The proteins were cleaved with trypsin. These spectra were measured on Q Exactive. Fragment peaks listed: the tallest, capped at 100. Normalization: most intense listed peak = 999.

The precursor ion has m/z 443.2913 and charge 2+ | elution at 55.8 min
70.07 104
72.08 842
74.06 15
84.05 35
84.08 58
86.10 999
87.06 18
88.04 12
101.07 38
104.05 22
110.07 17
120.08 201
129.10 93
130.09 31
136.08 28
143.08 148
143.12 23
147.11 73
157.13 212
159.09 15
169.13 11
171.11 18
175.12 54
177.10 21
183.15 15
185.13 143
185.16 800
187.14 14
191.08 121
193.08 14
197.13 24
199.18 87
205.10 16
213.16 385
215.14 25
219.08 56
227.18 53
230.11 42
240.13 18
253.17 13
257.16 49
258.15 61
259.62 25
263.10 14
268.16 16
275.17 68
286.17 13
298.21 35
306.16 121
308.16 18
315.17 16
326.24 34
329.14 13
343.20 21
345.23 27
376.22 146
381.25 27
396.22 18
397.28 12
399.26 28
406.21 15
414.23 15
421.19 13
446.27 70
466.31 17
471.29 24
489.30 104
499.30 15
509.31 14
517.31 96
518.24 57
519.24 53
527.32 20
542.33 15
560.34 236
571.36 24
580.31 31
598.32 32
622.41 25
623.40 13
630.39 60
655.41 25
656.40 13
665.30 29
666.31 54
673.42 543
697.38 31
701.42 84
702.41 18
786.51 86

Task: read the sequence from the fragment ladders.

The neutral mass is 884.568 Da for the 2+ precursor at m/z 443.2913.

The y series is read from the C-terminus and starts from water plus a proton (19.018):
y1 147.11: +128.09 = K
y2 275.17: +128.06 = Q
y3 376.22: +101.05 = T
y4 489.30: +113.08 = L/I
y5 560.34: +71.04 = A
y6 673.42: +113.08 = L/I
y7 786.51: +113.09 = L/I
Final y -> MH+: 99.07 = V

b series from the N-terminal end, starting value H+ (1.007):
b2 213.16: +212.15 = a gap that may be L/I + V (this step gives no order)
b3 326.24: +113.08 = L/I
b4 397.28: +71.04 = A

The assignment is VLLALTQK, and calculation gives its mass as 884.570 Da. The steps do not tell L from I, so the letters chosen there are not shown by the ladders.

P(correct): 0.99
Fragment ions: 86.10 L/I immonium | 72.08 V immonium | 185.16 a2+ | 673.42 y6+ | 213.16 b2+ | 560.34 y5+ | 157.13 internal LA-CO | 376.22 y3+ | 185.13 internal LA | 489.30 y4+ | 129.10 y1-H2O+ | 199.18 internal LL-CO | 786.51 y7+ | 147.11 y1+ | 275.17 y2+ | 258.15 y2-NH3+ | 84.08 K-NH3 immonium | 227.18 internal LL | 257.16 y2-H2O+ | 230.11 internal TQ | 101.07 Q immonium | 84.05 Q-NH3 immonium | 298.21 internal LLA | 326.24 b3+ | 130.09 y1-NH3+ | 399.26 internal LALT | 215.14 internal LT | 655.41 y6-H2O+ | 471.29 y4-H2O+ | 197.13 internal LT-H2O | 343.20 internal LTQ | 268.16 internal ALT-H2O | 74.06 T immonium | 542.33 y5-H2O+ | 414.23 internal ALTQ | 187.14 internal LT-CO | 656.40 y6-NH3+ | 286.17 internal ALT | 397.28 b4+